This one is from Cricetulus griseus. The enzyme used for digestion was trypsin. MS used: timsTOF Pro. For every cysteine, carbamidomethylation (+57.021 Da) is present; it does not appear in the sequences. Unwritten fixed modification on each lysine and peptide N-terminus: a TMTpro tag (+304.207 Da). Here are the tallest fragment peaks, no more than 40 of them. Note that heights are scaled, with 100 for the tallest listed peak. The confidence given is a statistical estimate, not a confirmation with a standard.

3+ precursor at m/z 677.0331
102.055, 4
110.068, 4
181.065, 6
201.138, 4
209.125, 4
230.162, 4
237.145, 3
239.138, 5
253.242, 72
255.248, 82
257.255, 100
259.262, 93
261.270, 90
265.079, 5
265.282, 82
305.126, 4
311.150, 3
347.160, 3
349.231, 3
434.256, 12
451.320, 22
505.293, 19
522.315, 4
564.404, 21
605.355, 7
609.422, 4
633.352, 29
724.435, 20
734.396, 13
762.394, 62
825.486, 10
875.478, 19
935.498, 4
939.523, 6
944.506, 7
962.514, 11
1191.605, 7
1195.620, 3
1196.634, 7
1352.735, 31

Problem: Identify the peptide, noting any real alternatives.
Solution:
1) EAQELSQNTCIK, 0.99

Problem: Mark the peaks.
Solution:
762.394	b4
633.352	b3
451.320	y1
564.404	y2
724.435	y3
875.478	b5
505.293	b2
734.396	a4
434.256	b1
962.514	b6
825.486	y4
944.506	b6-H2O
605.355	a3
939.523	y5
102.055	E immonium

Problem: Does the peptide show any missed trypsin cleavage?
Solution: The peptide contains none.

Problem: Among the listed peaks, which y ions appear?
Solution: y1, y2, y3, y4 and y5.

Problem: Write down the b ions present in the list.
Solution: b1, b2, b3, b4, b5 and b6.

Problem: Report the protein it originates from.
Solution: Nucleolar RNA helicase 2 (LOC100774208, A0A8C2MB35), residues 445 to 456 (not unique: other genes encoding it, 1).